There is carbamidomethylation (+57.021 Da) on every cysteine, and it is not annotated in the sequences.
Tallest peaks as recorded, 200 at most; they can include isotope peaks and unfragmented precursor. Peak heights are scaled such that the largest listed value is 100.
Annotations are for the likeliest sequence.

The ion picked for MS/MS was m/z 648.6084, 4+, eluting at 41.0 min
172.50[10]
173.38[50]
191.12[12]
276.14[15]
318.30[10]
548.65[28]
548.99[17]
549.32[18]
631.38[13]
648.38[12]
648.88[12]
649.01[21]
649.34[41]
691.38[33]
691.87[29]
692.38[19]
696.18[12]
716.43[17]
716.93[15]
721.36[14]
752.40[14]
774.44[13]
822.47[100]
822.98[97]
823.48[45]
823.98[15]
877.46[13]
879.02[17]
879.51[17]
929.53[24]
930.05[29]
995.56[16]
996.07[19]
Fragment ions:
191.12 a2+
276.14 b3+
548.65 y16+++
548.99 y16+++ 13C
549.32 y16+++ 13C2
631.38 y12++
716.43 y14++
716.93 y14++ 13C
822.47 y16++
822.98 y16++ 13C
823.48 y16++ 13C2
823.98 y16++ 13C3
879.02 y17++
929.53 y18++
Hits:
  AFGVEVMTLPDGLVIHGGLRPGSLR: fairly high, 90%
PTMs: none | Formula: C116H191N33O32S | Intensity explained: 53% | Bonds covered: 6 of 24 | Protein match: 3-phosphoshikimate 1-carboxyvinyltransferase (aroA1, A0A0D8FSU7) | Species: Ferrimicrobium acidiphilum | Residues the ladder does not order: A1-G3, V4-M7, P10-D11, G12-L13, V14-R25

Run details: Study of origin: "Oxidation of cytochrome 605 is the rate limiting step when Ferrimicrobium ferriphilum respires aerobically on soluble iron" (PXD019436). The material is from Ferrimicrobium acidiphilum DSM 19497. Experimental condition: strain: DSM 19497; material: cells. Protein cleavage by trypsin. Instrument: Orbitrap Fusion; fragmentation: HCD.